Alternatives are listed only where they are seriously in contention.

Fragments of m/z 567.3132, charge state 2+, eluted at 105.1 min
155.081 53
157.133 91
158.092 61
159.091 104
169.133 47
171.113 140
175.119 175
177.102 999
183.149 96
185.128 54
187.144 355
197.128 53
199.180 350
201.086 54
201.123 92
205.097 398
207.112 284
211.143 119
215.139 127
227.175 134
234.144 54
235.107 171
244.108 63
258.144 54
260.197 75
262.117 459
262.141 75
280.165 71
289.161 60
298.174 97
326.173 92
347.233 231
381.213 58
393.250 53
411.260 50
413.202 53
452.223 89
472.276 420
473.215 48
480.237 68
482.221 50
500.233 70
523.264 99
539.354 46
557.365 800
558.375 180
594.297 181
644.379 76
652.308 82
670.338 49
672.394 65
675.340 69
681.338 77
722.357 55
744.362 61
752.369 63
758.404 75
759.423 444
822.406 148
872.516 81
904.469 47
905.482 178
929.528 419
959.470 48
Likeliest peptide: GFGLSDPLSLK
How sure: 0.99
PTMs: none
Elemental formula: C52H84N12O16
Mass error: -0.9 ppm
Source protein: Pyridoxal-phosphate dependent enzyme family protein (SPO3341, Q5LN71)
Residues: 28-38
Protein's organism: Ruegeria pomeroyi
Order not shown by the fragments: G1-F2, P7-L8, L10-K11
Interpreted peaks: 260.197 = y2, 347.233 = y3, 557.365 = y5, 672.394 = y6, 759.423 = y7, 872.516 = y8, 929.528 = y9, 205.097 = b2, 262.117 = b3, 539.354 = y5-18, 244.108 = b3-18, 177.102 = a2, 171.113 = int. GL, 183.149 = int. PL-28, 201.123 = int. LS, 211.143 = int. PL, 258.144 = int. GLS, 280.165 = int. PLS-18, 298.174 = int. PLS, 326.173 = int. DPL, 411.260 = int. PLSL, 413.202 = int. LSDP

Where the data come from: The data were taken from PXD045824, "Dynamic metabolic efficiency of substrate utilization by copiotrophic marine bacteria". The study covers Alteromonas macleodii and Ruegeria pomeroyi DSS-3. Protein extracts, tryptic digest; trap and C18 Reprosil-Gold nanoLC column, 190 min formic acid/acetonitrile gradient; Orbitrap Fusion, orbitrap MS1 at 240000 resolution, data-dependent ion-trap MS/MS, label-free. Conditions of this sample: strain: DSS-3; material: cells; medium: acetate. The enzyme used for digestion was trypsin. The instrument used was Orbitrap Fusion.